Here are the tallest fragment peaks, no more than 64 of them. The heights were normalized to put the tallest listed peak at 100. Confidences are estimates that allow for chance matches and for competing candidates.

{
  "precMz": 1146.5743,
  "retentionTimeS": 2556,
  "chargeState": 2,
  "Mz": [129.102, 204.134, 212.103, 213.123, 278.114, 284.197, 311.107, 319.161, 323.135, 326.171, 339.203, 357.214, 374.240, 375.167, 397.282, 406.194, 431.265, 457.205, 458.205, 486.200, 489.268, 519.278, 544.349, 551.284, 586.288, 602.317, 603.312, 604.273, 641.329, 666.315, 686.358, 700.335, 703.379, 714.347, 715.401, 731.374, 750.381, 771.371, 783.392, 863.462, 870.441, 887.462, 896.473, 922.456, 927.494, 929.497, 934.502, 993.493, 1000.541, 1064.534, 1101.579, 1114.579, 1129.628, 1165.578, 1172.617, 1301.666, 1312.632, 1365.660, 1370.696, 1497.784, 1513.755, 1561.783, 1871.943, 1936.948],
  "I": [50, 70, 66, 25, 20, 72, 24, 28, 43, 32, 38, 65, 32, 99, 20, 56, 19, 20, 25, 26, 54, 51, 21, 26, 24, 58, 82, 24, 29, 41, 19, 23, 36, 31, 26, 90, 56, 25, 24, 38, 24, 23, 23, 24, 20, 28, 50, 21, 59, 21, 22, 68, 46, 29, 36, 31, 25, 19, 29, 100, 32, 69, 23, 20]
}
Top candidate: KVEPNYPVEATAAE[+14.0157]IM[+15.9949]LSDGK - 90%
Theoretical neutral mass: 2291.1355 Da; Mass error: -0.6 ppm; Backbone bonds with an ion: 13 of 20
Fragment assignments: y15-CH4SO+ (1497.78) | internal PNY (375.17) | b6+ (731.37) | y2+ (204.13) | y15+ (1561.78) | parent-CH4SO++ (1114.58) | b3+ (357.21) | y6-CH4SO+ (602.32) | y4+ (406.19) | y5+ (519.28) | y1-H2O+ (129.10) | y6+ (666.32) | b3-H2O+ (339.20) | a6+ (703.38) | y12-CH4SO+ (1172.62) | internal VEP (326.17) | b14+ (1513.76) | b6-NH3+ (714.35) | y13-CH4SO+ (1301.67) | y11+ (1165.58) | b13+ (1370.70) | b12-H2O++ (641.33) | y3+ (319.16) | y9-CH4SO+ (929.50) | b5-NH3+ (551.28) | y7-CH4SO+ (715.40) | y8+ (922.46) | internal PNYPVE (700.34) | y18-CH4SO+ (1871.94) | y11-CH4SO+ (1101.58) | y9+ (993.49) | y10+ (1064.53) | b8+ (927.49) | y13+ (1365.66)

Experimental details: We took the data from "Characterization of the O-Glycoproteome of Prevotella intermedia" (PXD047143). organism=Prevotella intermedia ATCC 25611 = DSM 20706. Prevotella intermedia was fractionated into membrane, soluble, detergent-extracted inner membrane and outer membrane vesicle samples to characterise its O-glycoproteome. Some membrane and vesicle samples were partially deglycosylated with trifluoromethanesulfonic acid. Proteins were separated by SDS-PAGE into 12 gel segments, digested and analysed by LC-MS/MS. Sample details: strain: ATCC 25611. Proteins were digested with trypsin. The peptides were measured on Orbitrap Fusion Lumos.